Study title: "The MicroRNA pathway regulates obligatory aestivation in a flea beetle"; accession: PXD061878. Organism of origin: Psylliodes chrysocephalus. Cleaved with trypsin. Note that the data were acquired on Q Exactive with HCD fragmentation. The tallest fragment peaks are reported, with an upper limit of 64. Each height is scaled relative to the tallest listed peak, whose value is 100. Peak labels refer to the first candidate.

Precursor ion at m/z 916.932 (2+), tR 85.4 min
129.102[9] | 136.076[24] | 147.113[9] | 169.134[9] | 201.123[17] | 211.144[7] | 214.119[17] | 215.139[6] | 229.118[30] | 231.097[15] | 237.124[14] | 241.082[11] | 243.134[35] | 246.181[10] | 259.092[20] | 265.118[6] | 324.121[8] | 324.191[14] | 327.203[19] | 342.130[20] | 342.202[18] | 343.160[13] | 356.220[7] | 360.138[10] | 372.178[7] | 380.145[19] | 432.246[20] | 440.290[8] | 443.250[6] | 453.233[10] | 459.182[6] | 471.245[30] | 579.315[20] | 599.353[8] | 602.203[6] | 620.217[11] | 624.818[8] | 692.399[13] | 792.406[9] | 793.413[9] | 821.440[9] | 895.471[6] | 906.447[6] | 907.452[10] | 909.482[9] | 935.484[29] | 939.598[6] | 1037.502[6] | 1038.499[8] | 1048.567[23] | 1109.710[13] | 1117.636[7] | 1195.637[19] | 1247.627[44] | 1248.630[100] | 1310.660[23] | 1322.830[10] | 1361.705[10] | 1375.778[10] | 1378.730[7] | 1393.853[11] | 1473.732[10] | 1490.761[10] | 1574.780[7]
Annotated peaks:
147.113 y1 +K
246.181 y2 +V
432.246 y4 +GE
579.315 y5 +F
692.399 y6 +L
821.440 y7 +E
935.484 y8 +N
1048.567 y9 +L
1195.637 y10 +F
1310.660 y11 +D
1473.732 y12 +Y
1574.780 y13 +T
259.092 b2 +EE
360.138 b3 +T
129.102 y1-H2O
241.082 b2-H2O
342.130 b3-H2O
620.217 b5-H2O
231.097 a2
380.145 TYD internal
136.076 immonium Y
ID: EETYDFLNELFGEVK 99%
Formula: C84H121N17O29
Share of listed intensity explained: 36%
Bond coverage: 12 of 14
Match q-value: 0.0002
Source protein: Beta-hexosaminidase (PSYICH_LOCUS11980, A0A9P0D6B9)
Species: Psylliodes chrysocephalus
Neutral mass: 1831.849 Da
Probable co-eluting peptide: EVIELPLMNPELFMR/2 at m/z 915.98, with b2 229.118, b3 342.202, b4 471.245, y6 792.406, y7 906.447, y10 1247.627, b12 1378.730